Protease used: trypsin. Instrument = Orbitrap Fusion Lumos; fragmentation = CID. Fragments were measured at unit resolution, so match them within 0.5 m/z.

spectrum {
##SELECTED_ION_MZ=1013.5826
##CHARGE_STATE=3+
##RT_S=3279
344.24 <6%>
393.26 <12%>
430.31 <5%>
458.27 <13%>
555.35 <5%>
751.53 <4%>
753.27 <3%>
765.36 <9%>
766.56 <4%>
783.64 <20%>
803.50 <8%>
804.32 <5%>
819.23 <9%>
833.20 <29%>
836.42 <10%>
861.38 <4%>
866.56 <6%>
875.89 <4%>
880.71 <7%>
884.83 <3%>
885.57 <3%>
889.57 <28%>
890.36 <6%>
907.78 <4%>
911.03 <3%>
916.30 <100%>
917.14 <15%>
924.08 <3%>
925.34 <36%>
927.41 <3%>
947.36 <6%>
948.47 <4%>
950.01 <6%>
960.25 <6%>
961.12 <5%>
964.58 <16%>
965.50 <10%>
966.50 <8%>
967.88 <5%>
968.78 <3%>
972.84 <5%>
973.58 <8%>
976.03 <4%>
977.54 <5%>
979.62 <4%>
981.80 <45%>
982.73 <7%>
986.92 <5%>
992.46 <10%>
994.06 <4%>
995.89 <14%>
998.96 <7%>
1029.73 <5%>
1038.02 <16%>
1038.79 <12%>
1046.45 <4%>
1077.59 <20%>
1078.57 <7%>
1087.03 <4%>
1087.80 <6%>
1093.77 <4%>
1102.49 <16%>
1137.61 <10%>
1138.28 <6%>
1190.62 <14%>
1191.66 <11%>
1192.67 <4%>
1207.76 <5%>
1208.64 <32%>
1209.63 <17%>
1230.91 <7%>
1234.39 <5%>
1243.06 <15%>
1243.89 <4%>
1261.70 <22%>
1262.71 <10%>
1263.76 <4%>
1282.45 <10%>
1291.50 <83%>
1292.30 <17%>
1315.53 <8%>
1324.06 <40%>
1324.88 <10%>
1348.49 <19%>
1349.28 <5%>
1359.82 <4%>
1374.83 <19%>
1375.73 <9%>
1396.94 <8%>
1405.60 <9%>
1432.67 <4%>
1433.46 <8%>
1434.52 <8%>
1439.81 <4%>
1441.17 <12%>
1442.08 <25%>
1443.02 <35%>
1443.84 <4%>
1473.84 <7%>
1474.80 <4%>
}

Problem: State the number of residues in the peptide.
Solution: The peptide has 23 residues.

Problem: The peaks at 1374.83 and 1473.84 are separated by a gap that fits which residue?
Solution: The residue matching the gap of 99.01 is valine (V), residue mass 99.07.

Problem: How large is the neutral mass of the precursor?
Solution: By the relation M = (m/z − 1.00728) × 3, M is 3037.726 Da.

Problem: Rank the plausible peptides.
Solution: (tmt)-NNPPTIVQDK(tmt)VLALIQAWADAFR
Confidence: 99%
Other contenders: nothing close

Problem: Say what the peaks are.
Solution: 344.24 = b(1) | 393.26 = y(3) | 430.31 = a(2) | 458.27 = b(2) | 555.35 = b(3) | 765.36 = y(6) | 766.56 = y(6) isotope | 783.64 = b(10)++ | 833.20 = b(11)++ | 836.42 = y(7) | 866.56 = b(6) | 889.57 = b(12)++ | 916.30 = y(14)++ | 925.34 = b(13)++ | 964.58 = y(8) | 973.58 = y(15)++ | 981.80 = b(14)++ | 1038.02 = b(15)++ or y(16)++ | 1077.59 = y(9) | 1078.57 = y(9) isotope | 1102.49 = b(16)++ | 1137.61 = b(17)++ | 1190.62 = y(10) | 1208.64 = b(9) | 1209.63 = b(9) isotope | 1230.91 = b(18)++ | 1243.06 = y(20)++ | 1261.70 = y(11) | 1262.71 = y(11) isotope | 1282.45 = y(21)-H2O++ | 1291.50 = y(21)++ | 1324.06 = b(20)++ | 1348.49 = y(22)++ | 1374.83 = y(12) | 1375.73 = y(12) isotope | 1473.84 = y(13) | 1474.80 = y(13) isotope

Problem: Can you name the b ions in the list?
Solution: b1, b2, b3, b6, b9, b10, b11, b12, b13, b14, b16, b17, b18 and b20.